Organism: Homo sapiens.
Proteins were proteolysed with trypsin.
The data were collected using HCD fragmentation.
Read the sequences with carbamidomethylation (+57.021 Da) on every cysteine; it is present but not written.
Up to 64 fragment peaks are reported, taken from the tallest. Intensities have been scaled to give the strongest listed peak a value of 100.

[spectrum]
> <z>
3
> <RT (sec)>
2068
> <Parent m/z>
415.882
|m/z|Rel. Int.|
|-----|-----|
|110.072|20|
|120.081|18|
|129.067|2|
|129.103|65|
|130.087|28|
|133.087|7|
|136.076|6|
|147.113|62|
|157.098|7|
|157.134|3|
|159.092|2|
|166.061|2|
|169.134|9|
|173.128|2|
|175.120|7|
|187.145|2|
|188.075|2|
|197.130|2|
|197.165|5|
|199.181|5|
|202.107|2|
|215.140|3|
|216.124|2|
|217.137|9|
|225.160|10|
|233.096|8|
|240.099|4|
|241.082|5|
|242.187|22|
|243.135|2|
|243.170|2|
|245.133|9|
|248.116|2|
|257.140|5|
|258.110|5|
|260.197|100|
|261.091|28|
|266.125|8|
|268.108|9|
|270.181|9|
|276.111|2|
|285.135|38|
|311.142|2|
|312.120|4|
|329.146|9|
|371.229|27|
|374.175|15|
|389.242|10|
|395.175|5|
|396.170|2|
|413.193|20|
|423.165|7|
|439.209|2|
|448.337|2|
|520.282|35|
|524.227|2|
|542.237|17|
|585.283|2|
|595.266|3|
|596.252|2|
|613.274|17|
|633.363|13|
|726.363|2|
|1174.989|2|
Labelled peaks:
147.113  y1 +K
260.197  y2 +L
389.242  y3 +E
520.282  y4 +M
633.363  y5 +L
285.135  b2 +FH
413.193  b3 +Q
542.237  b4 +Q(+0.98)
613.274  b5 +A
726.363  b6 +L
129.103  y1-H2O
130.087  y1-NH3
242.187  y2-H2O
243.170  y2-NH3
371.229  y3-H2O
396.170  b3-NH3
524.227  b4-H2O
595.266  b5-H2O
596.252  b5-NH3
257.140  a2
585.283  a5
215.140  int. EL-CO
217.137  int. LM-CO
233.096  int. ME-CO
243.135  int. EL
245.133  int. LM
258.110  int. QQ(+0.98)
261.091  int. ME
266.125  int. HQ
329.146  int. QQ(+0.98)A
374.175  int. LME
110.072  immonium H
120.081  immonium F
Plausible peptides: {"FHQQ(+0.98)ALMELK": "probable, 90%", "FHQ(+0.98)QALMELK": "unlikely, 5%"}
The fragments leave the site open.
Calculated monoisotopic mass: 1244.6223 Da
Protein's organism: Homo sapiens